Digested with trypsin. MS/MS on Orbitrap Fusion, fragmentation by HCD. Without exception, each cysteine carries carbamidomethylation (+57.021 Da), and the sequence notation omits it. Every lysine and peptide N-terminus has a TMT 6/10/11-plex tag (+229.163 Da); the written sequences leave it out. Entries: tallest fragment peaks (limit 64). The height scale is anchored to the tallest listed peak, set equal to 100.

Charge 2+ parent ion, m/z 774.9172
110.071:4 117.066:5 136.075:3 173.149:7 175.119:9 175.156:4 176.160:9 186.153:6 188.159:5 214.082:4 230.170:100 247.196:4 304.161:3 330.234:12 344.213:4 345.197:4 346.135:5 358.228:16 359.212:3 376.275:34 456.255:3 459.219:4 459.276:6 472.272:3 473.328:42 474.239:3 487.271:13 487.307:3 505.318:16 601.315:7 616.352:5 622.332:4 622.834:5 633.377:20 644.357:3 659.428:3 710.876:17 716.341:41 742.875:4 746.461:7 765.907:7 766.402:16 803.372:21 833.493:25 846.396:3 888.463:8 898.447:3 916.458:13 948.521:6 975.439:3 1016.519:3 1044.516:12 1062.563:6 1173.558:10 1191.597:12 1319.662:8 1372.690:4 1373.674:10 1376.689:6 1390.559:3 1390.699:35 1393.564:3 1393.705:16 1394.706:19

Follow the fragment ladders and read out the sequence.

The precursor m/z of 774.9172 at charge 2+ translates to a neutral mass of 1547.820 Da.

y series read C-terminus first; origin at water plus a proton (19.018):
y1 376.275: +357.257 = K(+229.16)
y2 505.318: +129.043 = E
y3 633.377: +128.059 = Q
y4 746.461: +113.084 = L/I
y5 833.493: +87.032 = S
y6 948.521: +115.028 = D
y7 1062.563: +114.042 = N
y8 1191.597: +129.034 = E
Step from the last y ion to MH+: 357.23 = Q with the terminal +229.16

b ladder from the N-terminus, baseline proton = 1.007:
b1 358.228: +357.221 = Q with the terminal +229.16
b2 487.271: +129.043 = E
b3 601.315: +114.044 = N
b4 716.341: +115.026 = D
b5 803.372: +87.031 = S
b6 916.458: +113.086 = L/I
b7 1044.516: +128.058 = Q
b8 1173.558: +129.042 = E
From the last b ion to the whole peptide (MH+, less water): 357.26 = K(+229.16)

QENDSIQEK is the matched peptide, and its calculated mass is 1547.820 Da. Caveat: nothing in these steps tells L from I.

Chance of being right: 99%
Assignments:
mz,ion
230.170,whole tag
716.341,b4
376.275,y1
833.493,y5
803.372,b5
633.377,y3
358.228,b1
766.402,precursor-NH3^2
505.318,y2
487.271,b2
916.458,b6
1191.597,y8
330.234,a1
1044.516,b7
1173.558,b8
888.463,a6
601.315,b3
746.461,y4
765.907,precursor-H2O^2
1062.563,y7
948.521,y6
459.276,a2
616.352,y3-NH3
898.447,b6-H2O
487.307,y2-H2O
1016.519,a7